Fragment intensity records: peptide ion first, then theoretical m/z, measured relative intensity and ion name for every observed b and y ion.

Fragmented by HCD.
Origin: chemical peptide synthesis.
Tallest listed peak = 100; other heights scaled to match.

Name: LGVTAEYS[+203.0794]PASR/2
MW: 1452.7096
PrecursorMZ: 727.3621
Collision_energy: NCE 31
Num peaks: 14
171.11 17 b2
175.12 9 y1
270.18 25 b3
371.23 21 b4
430.24 17 y4
442.27 13 b5
571.31 9 b6
720.35 73 y5
734.37 4 b7
883.42 100 y6
1012.46 91 y7
1083.50 75 y8
1184.54 68 y9
1340.63 5 y11

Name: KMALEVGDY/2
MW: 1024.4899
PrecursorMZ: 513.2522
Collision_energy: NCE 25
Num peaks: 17
182.08 100 y1
260.14 3 b2
297.11 28 y2
331.18 7 b3
336.69 3 b6²⁺
354.13 20 y3
365.20 2 b7²⁺
422.72 4 b8²⁺
444.26 18 b4
453.20 22 y4
573.31 50 b5
582.24 9 y5
672.37 48 b6
695.32 3 y6
729.40 23 b7
766.36 3 y7
844.42 98 b8

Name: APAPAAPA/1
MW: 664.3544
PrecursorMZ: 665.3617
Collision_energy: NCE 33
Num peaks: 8
169.10 10 b2
187.11 4 y2
240.13 34 b3
258.14 35 y3
329.18 12 y4
337.19 20 b4
408.22 100 b5
497.27 52 y6

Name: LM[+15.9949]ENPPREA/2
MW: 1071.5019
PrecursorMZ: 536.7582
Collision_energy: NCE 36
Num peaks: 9
261.13 22 b2
285.16 9 y5²⁺
375.20 7 y3
390.17 7 b3
472.25 15 y4
569.30 100 y5
683.35 45 y6
812.39 75 y7
959.43 6 y8

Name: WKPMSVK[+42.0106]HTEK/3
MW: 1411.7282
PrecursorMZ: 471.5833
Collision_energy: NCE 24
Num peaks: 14
147.11 2 y1
315.18 7 b2
342.69 1 y5²⁺
377.20 2 y3
435.74 1 y7²⁺
501.26 2 y8²⁺
514.26 3 y4
549.78 100 y9²⁺
613.83 7 y10²⁺
633.82 1 b10²⁺
684.37 4 y5
783.44 2 y6
870.47 8 y7
1001.51 2 y8

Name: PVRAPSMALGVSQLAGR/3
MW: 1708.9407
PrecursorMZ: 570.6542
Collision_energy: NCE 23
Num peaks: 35
175.12 2 y1
232.14 16 y2
261.16 1 b5²⁺
272.66 2 y5²⁺
303.18 22 y3
316.18 11 y6²⁺
353.23 1 b3
365.71 7 y7²⁺
370.20 10 b7²⁺
394.22 7 y8²⁺
405.72 72 b8²⁺
416.26 25 y4
424.27 2 b4
450.77 16 y9²⁺
462.26 37 b9²⁺
486.29 3 y10²⁺
490.77 71 b10²⁺
540.31 30 b11²⁺
544.32 26 y5
583.82 14 b12²⁺
608.35 3 b6
631.35 100 y6
647.85 10 b13²⁺
704.39 10 b14²⁺
730.42 22 y7
739.39 12 b7
739.91 7 b15²⁺
757.42 2 y15²⁺
787.44 84 y8
810.43 54 b8
900.53 11 y9
923.51 15 b9
971.56 3 y10
980.53 25 b10
1079.60 5 b11

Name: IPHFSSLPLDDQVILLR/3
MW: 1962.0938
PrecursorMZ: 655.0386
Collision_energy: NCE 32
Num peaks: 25
175.12 20 y1
211.14 12 b2
288.20 13 y2
348.20 4 b3
401.29 34 y3
440.24 9 b8²⁺
495.27 4 b4
514.37 100 y4
582.30 3 b5
591.35 18 y10²⁺
611.81 5 b11²⁺
613.44 57 y5
669.34 26 b6
675.84 5 b12²⁺
741.50 22 y6
782.42 55 b7
856.53 23 y7
879.47 4 b8
971.55 52 y8
992.56 8 b9
1084.64 13 y9
1107.58 5 b10
1181.69 7 y10
1222.61 4 b11
1350.67 5 b12

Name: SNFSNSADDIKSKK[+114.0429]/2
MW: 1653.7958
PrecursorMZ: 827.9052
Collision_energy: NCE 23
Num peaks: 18
202.08 55 b2
261.16 76 y1
349.15 25 b3
476.28 73 y3
604.38 39 y4
653.83 72 y11²⁺
717.46 53 y5
727.37 100 y12²⁺
784.39 29 y13²⁺
823.32 40 b8
832.49 53 y6
938.35 30 b9
947.52 54 y7
1018.55 41 y8
1105.58 64 y9
1219.63 41 y10
1306.66 49 y11
1394.65 58 b13

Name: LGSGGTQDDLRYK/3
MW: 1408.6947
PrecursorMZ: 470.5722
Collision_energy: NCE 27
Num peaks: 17
147.11 1 y1
171.11 11 b2
258.14 1 b3
290.18 4 y4²⁺
310.18 2 y2
347.70 2 y5²⁺
466.28 2 y3
469.24 2 y7²⁺
519.76 5 y8²⁺
548.28 10 y9²⁺
576.79 21 y10²⁺
579.36 6 y4
620.30 48 y11²⁺
648.81 100 y12²⁺
694.39 5 y5
809.42 8 y6
937.47 5 y7

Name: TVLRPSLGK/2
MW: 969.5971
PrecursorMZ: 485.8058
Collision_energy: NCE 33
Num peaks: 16
147.11 23 y1
201.12 24 b2
204.13 33 y2
314.21 1 b3
317.22 7 y3
385.75 7 y7²⁺
435.28 12 y8²⁺
470.31 15 b4
501.30 16 y5
567.36 3 b5
654.39 19 b6
657.40 15 y6
767.48 26 b7
770.49 100 y7
824.50 34 b8
869.56 9 y8

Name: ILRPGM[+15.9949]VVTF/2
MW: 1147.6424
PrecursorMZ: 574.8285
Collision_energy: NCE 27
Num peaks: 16
166.09 42 y1
227.18 5 b2
267.13 86 y2
342.70 17 b6²⁺
366.20 3 y3
383.28 23 b3
392.23 32 b7²⁺
441.77 27 b8²⁺
492.29 57 b9²⁺
684.39 23 b6
766.38 10 y7
783.45 59 b7
882.52 100 b8
922.48 8 y8
983.57 17 b9
1035.57 2 y9

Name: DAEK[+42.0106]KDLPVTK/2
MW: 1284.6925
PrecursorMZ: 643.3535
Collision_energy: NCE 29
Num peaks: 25
147.11 39 y1
187.07 21 b2
248.16 100 y2
316.11 12 b3
347.23 10 y3
421.72 3 b7²⁺
444.28 74 y4
470.24 14 b8²⁺
485.80 68 y8²⁺
486.22 28 b4
519.78 3 b9²⁺
550.32 38 y9²⁺
557.37 53 y5
570.30 8 b10²⁺
585.84 69 y10²⁺
614.31 8 b5
672.39 53 y6
729.34 55 b6
800.49 69 y7
842.43 69 b7
939.48 5 b8
970.59 26 y8
1038.55 36 b9
1099.64 12 y9
1139.59 14 b10

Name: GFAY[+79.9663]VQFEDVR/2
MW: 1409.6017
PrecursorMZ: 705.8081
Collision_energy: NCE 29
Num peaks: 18
175.12 14 y1
205.10 53 b2
274.19 56 y2
276.13 43 b3
389.21 19 y3
397.20 1 y6²⁺
518.26 26 y4
519.16 47 b4
603.76 17 y9²⁺
618.23 17 b5
665.33 76 y5
677.30 6 y10²⁺
746.29 6 b6
793.38 90 y6
892.45 100 y7
1135.48 64 y8
1137.43 1 b9
1206.52 45 y9